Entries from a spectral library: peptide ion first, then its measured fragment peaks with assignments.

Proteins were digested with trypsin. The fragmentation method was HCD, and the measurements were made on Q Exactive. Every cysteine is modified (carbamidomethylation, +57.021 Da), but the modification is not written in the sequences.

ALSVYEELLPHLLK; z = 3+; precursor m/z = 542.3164
```text
pic 114.091 / 3
pic 119.049 / 3
pic 120.081 / 6
pic 129.102 / 9 = y1-H2O
pic 130.065 / 1
pic 130.086 / 8 = y1-NH3
pic 136.076 / 71 = immonium Y
pic 141.102 / 3
pic 147.044 / 1
pic 147.113 / 14 = y1
pic 157.134 / 100 = a2
pic 159.092 / 3
pic 159.113 / 48 = SV-CO internal
pic 166.061 / 2
pic 170.060 / 2
pic 171.113 / 1
pic 173.128 / 5 = LS-CO internal
pic 175.119 / 3
pic 181.061 / 3
pic 183.113 / 2 = LS-H2O internal
pic 183.149 / 3
pic 185.129 / 35 = b2
pic 187.108 / 18 = SV internal
pic 199.180 / 2 = LL-CO internal
pic 201.123 / 9 = LS internal
pic 202.086 / 3
pic 207.124 / 5 = PH-CO internal
pic 215.139 / 4 = EL-CO internal
pic 223.156 / 1 = HL-CO internal
pic 227.176 / 2 = LL internal
pic 231.097 / 1 = EE-CO internal
pic 235.119 / 35 = PH internal
pic 235.144 / 7 = VY-CO internal
pic 240.134 / 2
pic 241.082 / 2 = EE-H2O internal
pic 242.150 / 3
pic 243.134 / 6 = EL internal
pic 251.150 / 7 = HL internal
pic 254.150 / 16 = b3-H2O
pic 258.145 / 1
pic 259.092 / 8 = EE internal
pic 260.197 / 7 = y2
pic 263.139 / 4 = VY internal
pic 265.118 / 26 = YE-CO internal
pic 272.160 / 10 = b3
pic 274.103 / 3
pic 282.182 / 3
pic 293.113 / 36 = YE internal
pic 304.200 / 4 = y5++
pic 305.149 / 3
pic 325.223 / 5
pic 332.161 / 3 = SVY-H2O internal
pic 343.235 / 1
pic 348.203 / 15 = LPH internal
pic 350.171 / 9 = SVY internal
pic 353.218 / 5 = b4-H2O
pic 354.166 / 3 = EEL-H2O internal
pic 364.234 / 1 = HLL internal
pic 372.176 / 7 = EEL internal
pic 373.281 / 11 = y3
pic 389.240 / 1
pic 392.182 / 1 = VYE internal
pic 392.229 / 7
pic 422.156 / 19 = YEE internal
pic 433.292 / 3
pic 461.203 / 1
pic 461.287 / 15 = LLPH internal
pic 472.801 / 3 = y8-H2O++
pic 479.214 / 5 = SVYE internal
pic 479.299 / 3
pic 485.262 / 1 = EELL internal
pic 507.243 / 1
pic 510.340 / 11 = y4
pic 535.241 / 6 = YEEL internal
pic 537.322 / 3 = y9-H2O++
pic 574.372 / 6
pic 589.384 / 4
pic 590.247 / 5
pic 607.393 / 89 = y5
pic 608.258 / 3
pic 627.861 / 4 = y10++
pic 649.394 / 2
pic 687.455 / 3
pic 703.413 / 3
pic 719.372 / 1
pic 720.477 / 18 = y6
pic 721.344 / 1
pic 774.369 / 1 = b7-H2O
pic 796.429 / 3
pic 816.492 / 1
pic 832.454 / 1
pic 833.559 / 17 = y7
pic 944.594 / 3 = y8-H2O
pic 962.604 / 26 = y8
pic 995.523 / 3
pic 1073.636 / 4 = y9-H2O
pic 1091.646 / 19 = y9
pic 1109.601 / 1
pic 1140.597 / 2
pic 1254.709 / 11 = y10
```
Match confidence: 0.99

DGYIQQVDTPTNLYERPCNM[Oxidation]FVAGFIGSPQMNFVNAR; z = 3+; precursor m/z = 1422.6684
```text
pic 308.123 / 8 = a3
pic 336.118 / 100 = b3
pic 338.182 / 6
pic 339.166 / 9
pic 356.192 / 7 = QQV internal
pic 360.198 / 11 = y3
pic 370.208 / 13 = IQQ internal
pic 421.207 / 7 = a4
pic 449.202 / 26 = b4
pic 453.210 / 12
pic 454.192 / 6
pic 459.267 / 6 = y4
pic 464.177 / 5
pic 471.219 / 7 = QQVD internal
pic 575.210 / 6
pic 577.261 / 11 = b5
pic 594.288 / 5
pic 606.333 / 8 = y5
pic 688.294 / 5 = b6-NH3
pic 705.319 / 16 = b6
pic 720.377 / 8 = y6
pic 786.376 / 7 = b7-H2O
pic 788.361 / 5
pic 804.386 / 18 = b7
pic 851.419 / 5 = y7
pic 980.475 / 5
pic 1020.461 / 7 = b9
pic 1076.529 / 42 = y9
pic 1163.559 / 10 = y10
pic 1164.569 / 12 = y10 isotope
pic 1220.583 / 50 = y11
pic 1233.600 / 10
pic 1265.608 / 9
pic 1298.121 / 7
pic 1330.119 / 5
pic 1331.123 / 5
pic 1333.672 / 15 = y12
pic 1334.669 / 17 = y12 isotope
pic 1379.475 / 7
pic 1379.667 / 6
pic 1380.163 / 11
pic 1390.963 / 7
pic 1391.226 / 6
pic 1394.726 / 5
pic 1394.966 / 7
pic 1395.218 / 14
pic 1411.154 / 5 = y24++
pic 1436.194 / 5
pic 1446.694 / 7
pic 1468.696 / 6
pic 1480.729 / 7 = y13
pic 1481.730 / 10 = y13 isotope
pic 1493.717 / 7
pic 1525.724 / 5
pic 1526.208 / 5
pic 1537.755 / 20 = y14
pic 1538.760 / 28 = y14 isotope
pic 1575.743 / 5
pic 1583.762 / 11
pic 1591.769 / 9 = y15-NH3
pic 1592.273 / 30
pic 1592.769 / 67
pic 1608.791 / 24 = y15
pic 1609.797 / 33 = y15 isotope
pic 1615.763 / 7
pic 1620.774 / 5
pic 1623.782 / 8
pic 1624.271 / 33
pic 1633.787 / 6
pic 1639.731 / 5
pic 1642.283 / 6
pic 1642.800 / 21
pic 1654.281 / 6
pic 1666.283 / 5
pic 1667.281 / 8
pic 1674.796 / 11
pic 1675.295 / 30
pic 1691.800 / 7
pic 1699.806 / 5
pic 1700.307 / 31
pic 1707.859 / 8 = y16
pic 1708.858 / 11 = y16 isotope
pic 1723.801 / 8
pic 1732.308 / 24
pic 1741.820 / 9
pic 1749.838 / 19
pic 1773.823 / 5
pic 1781.838 / 16
pic 1805.373 / 8
pic 1813.863 / 7
pic 1837.343 / 8
pic 1845.873 / 9
pic 1869.376 / 8
pic 1877.904 / 15
pic 1892.875 / 5
pic 1895.907 / 8
pic 1901.892 / 10
pic 1909.898 / 6
```
Match confidence: 0.99

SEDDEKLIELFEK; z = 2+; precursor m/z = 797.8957
```text
pic 110.071 / 12
pic 120.081 / 73 = immonium F
pic 126.055 / 10
pic 129.102 / 100 = y1-H2O
pic 130.086 / 48 = y1-NH3
pic 136.076 / 40
pic 143.081 / 9
pic 143.118 / 17
pic 147.113 / 73 = y1
pic 154.050 / 12
pic 171.076 / 14
pic 171.113 / 10
pic 175.119 / 12
pic 183.149 / 24
pic 187.107 / 10
pic 189.087 / 67 = a2
pic 191.085 / 7
pic 199.180 / 8 = LI-CO internal
pic 207.113 / 27
pic 211.144 / 27
pic 212.103 / 8
pic 213.087 / 7
pic 215.139 / 8 = IE-CO internal
pic 217.082 / 76 = b2
pic 222.123 / 8
pic 227.175 / 9 = LI internal
pic 231.061 / 13 = DD internal
pic 233.165 / 8 = LF-CO internal
pic 235.107 / 45
pic 240.134 / 43
pic 243.134 / 16 = IE internal
pic 245.077 / 10 = ED internal
pic 249.123 / 10 = FE-CO internal
pic 255.145 / 12
pic 258.145 / 73 = y2-H2O
pic 261.159 / 9 = LF internal
pic 272.171 / 11
pic 276.155 / 54 = y2
pic 277.118 / 16 = FE internal
pic 286.139 / 30
pic 314.098 / 7 = b3-H2O
pic 324.228 / 8
pic 332.108 / 27 = b3
pic 342.093 / 8 = EDD-H2O internal
pic 356.217 / 18 = LIE internal
pic 357.211 / 8
pic 360.103 / 18 = EDD internal
pic 385.207 / 7
pic 390.201 / 11 = ELF internal
pic 423.223 / 56 = y3
pic 429.125 / 12 = b4-H2O
pic 442.277 / 36
pic 447.135 / 28 = b4
pic 469.302 / 7 = LIEL internal
pic 536.307 / 40 = y4
pic 558.167 / 13 = b5-H2O
pic 576.178 / 22 = b5
pic 597.395 / 10
pic 618.838 / 9
pic 632.347 / 11 = y10++
pic 643.649 / 8
pic 643.982 / 12
pic 644.319 / 7
pic 644.650 / 8
pic 647.340 / 8 = y5-H2O
pic 665.350 / 46 = y5
pic 665.841 / 13
pic 674.354 / 12
pic 674.855 / 15
pic 682.345 / 7
pic 689.857 / 24 = y11++
pic 704.273 / 13 = b6
pic 711.870 / 15
pic 754.375 / 17 = y12++
pic 756.435 / 15
pic 759.710 / 16
pic 760.044 / 27
pic 760.374 / 25
pic 775.900 / 23
pic 778.434 / 42 = y6
pic 789.392 / 10
pic 817.355 / 43 = b7
pic 832.440 / 19
pic 843.407 / 8
pic 873.510 / 8 = y7-H2O
pic 889.485 / 9
pic 891.517 / 57 = y7
pic 930.441 / 19 = b8
pic 937.509 / 37
pic 956.487 / 7
pic 993.535 / 13
pic 1019.612 / 33 = y8
pic 1041.471 / 9 = b9-H2O
pic 1059.483 / 31 = b9
pic 1118.601 / 7
pic 1148.657 / 16 = y9
pic 1172.567 / 22 = b10
pic 1263.684 / 9 = y10
pic 1330.675 / 25
pic 1378.710 / 17 = y11
```
Match confidence: 0.99

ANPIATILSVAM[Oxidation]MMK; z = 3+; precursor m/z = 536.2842
```text
pic 120.081 / 6
pic 129.102 / 6 = y1-H2O
pic 130.086 / 4 = y1-NH3
pic 133.065 / 3
pic 138.055 / 2
pic 141.066 / 13
pic 147.113 / 7 = y1
pic 149.045 / 7
pic 152.034 / 2
pic 158.092 / 4 = a2
pic 159.113 / 10
pic 167.055 / 21
pic 169.061 / 14 = b2-NH3
pic 171.113 / 2
pic 183.149 / 26
pic 186.087 / 18 = b2
pic 187.107 / 3
pic 201.123 / 3
pic 211.144 / 14
pic 215.139 / 2
pic 219.079 / 5
pic 221.084 / 2
pic 223.063 / 5
pic 225.043 / 2
pic 233.164 / 2
pic 239.095 / 9
pic 240.095 / 2
pic 254.149 / 2
pic 258.144 / 5 = SVA internal
pic 261.160 / 2
pic 262.085 / 3
pic 268.165 / 5
pic 273.097 / 2
pic 276.155 / 2
pic 278.153 / 6 = y2
pic 281.050 / 8
pic 282.181 / 15 = PIA internal
pic 283.140 / 3 = b3
pic 286.122 / 2
pic 291.107 / 3
pic 297.133 / 2
pic 299.061 / 100
pic 311.149 / 2
pic 318.148 / 2 = VAM[Oxidation] internal
pic 325.187 / 2 = NPI internal
pic 341.181 / 2
pic 344.976 / 8
pic 350.120 / 6 = AM[Oxidation]M internal
pic 351.203 / 2
pic 355.069 / 3
pic 359.028 / 12
pic 360.228 / 2
pic 365.218 / 19
pic 368.229 / 3 = a4
pic 375.223 / 2
pic 379.197 / 3 = b4-NH3
pic 382.208 / 2
pic 383.170 / 4
pic 383.229 / 9 = PIAT internal
pic 387.169 / 2
pic 396.224 / 5 = b4
pic 405.180 / 2 = SVAM[Oxidation] internal
pic 409.193 / 7 = y3
pic 411.165 / 4
pic 415.036 / 26
pic 450.235 / 3 = b5-NH3
pic 467.260 / 3 = b5
pic 468.318 / 2
pic 472.222 / 2
pic 478.302 / 9
pic 479.261 / 2
pic 481.160 / 2 = AM[Oxidation]MM internal
pic 483.186 / 5
pic 492.230 / 4 = y4-CH4SO
pic 496.311 / 5 = PIATI internal
pic 503.107 / 5
pic 515.230 / 2
pic 533.272 / 5
pic 550.298 / 11 = b6-H2O
pic 551.276 / 3 = b6-NH3
pic 556.228 / 6 = y4
pic 563.267 / 14 = y5-CH4SO
pic 568.308 / 5 = b6
pic 601.392 / 3
pic 609.397 / 2 = PIATIL internal
pic 627.265 / 21 = y5
pic 646.355 / 2
pic 662.335 / 6 = y6-CH4SO
pic 663.384 / 5 = b7-H2O
pic 664.378 / 2
pic 678.417 / 2
pic 726.335 / 7 = y6
pic 748.458 / 4
pic 749.367 / 19 = y7-CH4SO
pic 795.354 / 2 = y7-H2O
pic 813.365 / 19 = y7
pic 862.451 / 5 = y8-CH4SO
pic 926.449 / 6 = y8
pic 1147.620 / 2 = y11-CH4SO
pic 1211.621 / 2 = y11
```
Match confidence: 0.95

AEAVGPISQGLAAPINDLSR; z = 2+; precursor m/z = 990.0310
```text
pic 136.076 / 6
pic 143.118 / 5 = AV-CO internal
pic 147.112 / 4
pic 155.081 / 13 = GP internal
pic 171.113 / 4 = AV internal
pic 173.092 / 7 = a2
pic 175.119 / 12 = y1
pic 183.112 / 6
pic 183.149 / 21 = PI-CO internal
pic 200.139 / 7 = IN-CO internal
pic 201.087 / 37 = b2
pic 211.144 / 9 = PI internal
pic 213.087 / 3
pic 216.098 / 5 = SQ internal
pic 228.134 / 5 = IN internal
pic 240.170 / 9
pic 242.149 / 5 = GLA internal
pic 254.150 / 5 = VGP internal
pic 260.196 / 3
pic 262.151 / 6 = y2
pic 268.165 / 10 = GPI internal
pic 272.124 / 47 = b3
pic 273.117 / 4 = SQG internal
pic 280.165 / 6 = PIS-H2O internal
pic 282.144 / 3
pic 298.175 / 7 = PIS internal
pic 299.171 / 3 = QGL internal
pic 325.186 / 5 = PIN internal
pic 326.171 / 5
pic 327.203 / 3
pic 329.145 / 11
pic 337.186 / 4
pic 339.166 / 4
pic 339.202 / 4
pic 339.238 / 6
pic 340.150 / 4
pic 340.185 / 4
pic 343.197 / 11 = a4
pic 344.144 / 4
pic 353.182 / 3 = b4-H2O
pic 355.197 / 8 = GPIS internal
pic 357.177 / 3 = EAVG internal
pic 367.234 / 3 = VGPI internal
pic 371.192 / 8 = b4
pic 375.234 / 22 = y3
pic 383.190 / 4
pic 386.203 / 3 = ISQG internal
pic 400.219 / 3 = a5
pic 407.265 / 3
pic 408.224 / 3
pic 410.276 / 4
pic 426.234 / 6 = PISQ internal
pic 428.215 / 6 = b5
pic 428.286 / 3
pic 438.271 / 3
pic 440.213 / 5 = PIND internal
pic 454.229 / 3
pic 457.239 / 3
pic 465.245 / 3
pic 469.198 / 3
pic 483.256 / 12 = PISQG internal
pic 490.262 / 6 = y4
pic 496.276 / 3
pic 539.281 / 4
pic 540.277 / 4
pic 584.220 / 10
pic 596.341 / 3 = PISQGL internal
pic 604.305 / 10 = y5
pic 610.356 / 3 = a7
pic 638.349 / 6 = b7
pic 653.362 / 3
pic 706.387 / 3
pic 717.387 / 3 = y6
pic 724.397 / 5
pic 738.413 / 3
pic 776.427 / 9 = y15++
pic 795.433 / 5
pic 797.411 / 4 = y7-NH3
pic 804.938 / 6 = y16++
pic 814.440 / 100 = y7
pic 885.477 / 57 = y8
pic 956.515 / 65 = y9
pic 992.514 / 4
pic 993.520 / 7
pic 1023.550 / 3 = b11
pic 1069.601 / 19 = y10
pic 1126.620 / 80 = y11
pic 1207.649 / 3
pic 1237.656 / 10 = y12-NH3
pic 1254.679 / 28 = y12
pic 1323.702 / 3 = y13-H2O
pic 1324.692 / 5 = y13-NH3
pic 1341.711 / 64 = y13
pic 1407.729 / 5
pic 1454.803 / 7 = y14
pic 1506.797 / 3
pic 1551.848 / 28 = y15
pic 1591.864 / 4
pic 1604.846 / 3
pic 1608.869 / 45 = y16
```
Match confidence: 0.99